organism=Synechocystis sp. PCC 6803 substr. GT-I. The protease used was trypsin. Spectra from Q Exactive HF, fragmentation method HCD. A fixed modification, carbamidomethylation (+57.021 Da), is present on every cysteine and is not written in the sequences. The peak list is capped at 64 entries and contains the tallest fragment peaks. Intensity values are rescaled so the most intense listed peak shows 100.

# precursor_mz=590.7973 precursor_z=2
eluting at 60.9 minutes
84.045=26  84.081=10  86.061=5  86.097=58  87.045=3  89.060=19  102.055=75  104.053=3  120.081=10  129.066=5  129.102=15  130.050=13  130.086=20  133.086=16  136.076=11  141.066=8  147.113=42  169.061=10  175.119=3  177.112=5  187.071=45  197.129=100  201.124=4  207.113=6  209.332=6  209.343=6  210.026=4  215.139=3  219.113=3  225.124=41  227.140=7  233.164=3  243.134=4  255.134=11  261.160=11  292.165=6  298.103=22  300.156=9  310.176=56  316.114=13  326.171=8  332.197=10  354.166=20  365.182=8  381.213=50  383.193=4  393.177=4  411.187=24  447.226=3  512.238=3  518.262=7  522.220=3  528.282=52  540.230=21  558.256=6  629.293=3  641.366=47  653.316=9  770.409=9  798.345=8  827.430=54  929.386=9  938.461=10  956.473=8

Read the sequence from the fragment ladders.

Precursor m/z 590.7973 at 2+ works out to 1179.580 Da neutral mass.

Reading from the C-terminal end, the y series starts at water plus a proton (19.018):
y1 147.113: +128.095 = K
y2 310.176: +163.063 = Y
y3 381.213: +71.037 = A
y4 528.282: +147.069 = F
y5 641.366: +113.084 = L/I
y6 770.409: +129.043 = E
y7 827.430: +57.021 = G
y8 956.473: +129.043 = E
Mass difference, last y ion to MH+: 224.11 = a gap (residues unknown)

b ladder as read from the N-terminus, with a proton (1.007) as the base:
b(n) 225.124: +224.117 = a gap (residues unknown)
b(n) 354.166: +129.042 = E
b(n) 411.187: +57.021 = G
b(n) 540.230: +129.043 = E
b(n) 653.316: +113.086 = L/I

Result: {224.117}EGELFAYK, incomplete where a mass is shown. L is written for L/I.

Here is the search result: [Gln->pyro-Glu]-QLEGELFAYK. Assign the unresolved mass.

224.117 Da is [Gln->pyro-Glu]-QL, whose residues add up to 224.116.
Its calculated mass is 1179.581 Da, and the precursor gives 1179.580.

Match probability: 99%
Marked peaks:
ion	m/z
a1	84.045
imm(K-NH3)	84.081
imm(L/I)	86.097
imm(E)	102.055
imm(F)	120.081
y1-H2O	129.102
y1-NH3	130.086
imm(Y)	136.076
y1	147.113
internal EG-H2O	169.061
internal EG	187.071
a2	197.129
b2-H2O	207.113
internal LE-CO	215.139
internal FA	219.113
b2	225.124
internal LF-CO	233.164
internal LE	243.134
internal LF	261.160
y2-H2O	292.165
internal EGE-H2O	298.103
internal LEG	300.156
y2	310.176
internal EGE	316.114
a3	326.171
internal LFA	332.197
b3	354.166
y3	381.213
a4	383.193
b4-H2O	393.177
b4	411.187
internal GELF	447.226
a5	512.238
b5-H2O	522.220
y4	528.282
b5	540.230
y5	641.366
b6	653.316
y6	770.409
y7	827.430
y8-H2O	938.461
y8	956.473